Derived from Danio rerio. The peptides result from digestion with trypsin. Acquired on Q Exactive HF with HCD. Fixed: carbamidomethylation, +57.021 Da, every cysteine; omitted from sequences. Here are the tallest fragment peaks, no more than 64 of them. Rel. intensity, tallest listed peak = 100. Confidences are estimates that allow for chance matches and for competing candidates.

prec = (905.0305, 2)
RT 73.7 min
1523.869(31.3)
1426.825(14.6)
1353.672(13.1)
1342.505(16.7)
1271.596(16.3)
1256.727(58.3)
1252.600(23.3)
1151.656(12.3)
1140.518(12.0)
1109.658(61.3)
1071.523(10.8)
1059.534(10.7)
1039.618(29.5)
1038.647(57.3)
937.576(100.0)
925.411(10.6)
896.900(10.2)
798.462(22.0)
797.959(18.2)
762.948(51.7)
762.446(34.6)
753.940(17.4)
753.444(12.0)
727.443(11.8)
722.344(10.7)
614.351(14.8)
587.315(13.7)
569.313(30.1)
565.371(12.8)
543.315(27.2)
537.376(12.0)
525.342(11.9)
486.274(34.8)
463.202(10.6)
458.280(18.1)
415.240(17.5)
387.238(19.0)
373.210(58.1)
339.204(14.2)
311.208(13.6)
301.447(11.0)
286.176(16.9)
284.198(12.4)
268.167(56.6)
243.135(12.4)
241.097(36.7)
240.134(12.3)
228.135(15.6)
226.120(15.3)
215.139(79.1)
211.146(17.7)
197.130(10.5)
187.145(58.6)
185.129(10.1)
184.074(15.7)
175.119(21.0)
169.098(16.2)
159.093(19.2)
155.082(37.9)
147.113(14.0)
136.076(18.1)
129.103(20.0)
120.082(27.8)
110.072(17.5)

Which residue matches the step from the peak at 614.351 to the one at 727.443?
The gap amounts to 113.092; the matching residue is leucine or isoleucine (L/I) at residue mass 113.084.

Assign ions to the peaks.
147.113,y1
373.210,y3
543.315,y5
614.351,y6
727.443,y7
937.576,y9
1109.658,y11
1256.727,y12
1426.825,y14
1523.869,y15
762.446,y15++
797.959,y16++
215.139,b2
286.176,b3
129.103,y1-H2O
753.940,y15-NH3++
197.130,b2-H2O
268.167,b3-H2O
187.145,a2
155.082,internal PG
169.098,internal AP
185.129,internal IA
211.146,internal PL
226.120,internal APG
339.204,internal IAPG
486.274,internal PGLFA
565.371,internal PLLAGL
587.315,internal PGLFAT
120.082,Imm-F
762.948,y15++ isotope
798.462,y16++ isotope

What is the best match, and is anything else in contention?
1) TIAPGLFATPLLAGLPEK (near certain)